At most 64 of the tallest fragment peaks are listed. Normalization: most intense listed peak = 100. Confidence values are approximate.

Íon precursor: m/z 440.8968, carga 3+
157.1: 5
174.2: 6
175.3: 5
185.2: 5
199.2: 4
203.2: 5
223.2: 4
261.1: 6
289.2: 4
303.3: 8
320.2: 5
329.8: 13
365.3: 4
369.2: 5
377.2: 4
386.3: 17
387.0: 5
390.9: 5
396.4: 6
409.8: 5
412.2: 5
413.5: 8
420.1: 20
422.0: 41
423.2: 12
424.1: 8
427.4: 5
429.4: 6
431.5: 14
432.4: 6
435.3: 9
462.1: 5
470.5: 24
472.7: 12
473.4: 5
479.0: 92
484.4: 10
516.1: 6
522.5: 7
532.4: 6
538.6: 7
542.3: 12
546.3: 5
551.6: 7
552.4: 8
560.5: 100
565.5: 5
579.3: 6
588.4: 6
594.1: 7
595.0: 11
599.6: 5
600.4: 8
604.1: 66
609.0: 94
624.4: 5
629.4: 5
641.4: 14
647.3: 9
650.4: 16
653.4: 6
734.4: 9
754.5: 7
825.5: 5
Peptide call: NSYNALVNNRR
How sure: 99%
Mods: none; Molecular formula: C54H89N21O18; Precursor error: -0.7 ppm; Cleavages seen: 6 of 10; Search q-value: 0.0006; Order not fixed by the main ion series: V7-R11
Peak identities: 329.8 [y5^2], 386.3 [y6^2], 422.0 [y7^2], 479.0 [y8^2], 560.5 [y9^2], 604.1 [y10^2], 365.3 [b3], 542.3 [y4-NH3], 641.4 [y5-NH3], 595.0 [y10-H2O^2], 435.3 [prec-H2O^3]

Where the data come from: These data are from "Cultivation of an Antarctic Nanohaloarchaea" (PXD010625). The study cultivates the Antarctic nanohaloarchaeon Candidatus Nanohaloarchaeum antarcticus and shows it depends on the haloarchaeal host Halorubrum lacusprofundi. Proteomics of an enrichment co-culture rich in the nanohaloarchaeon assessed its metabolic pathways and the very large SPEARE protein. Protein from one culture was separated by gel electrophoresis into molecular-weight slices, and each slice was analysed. Sample conditions: run type: fraction series; organism: Candidatus Nanohaloarchaeum antarcticus with Halorubrum lacusprofundi (enrichment co-culture); material: cells (whole cell protein extract); extract: SDS-PAGE gel slice, in-gel trypsin digest; fraction: gel slice 52-95 kDa. Proteolysis: trypsin. Measured on Orbitrap Fusion Lumos. The fragment scans are low resolution (about ±0.5 m/z).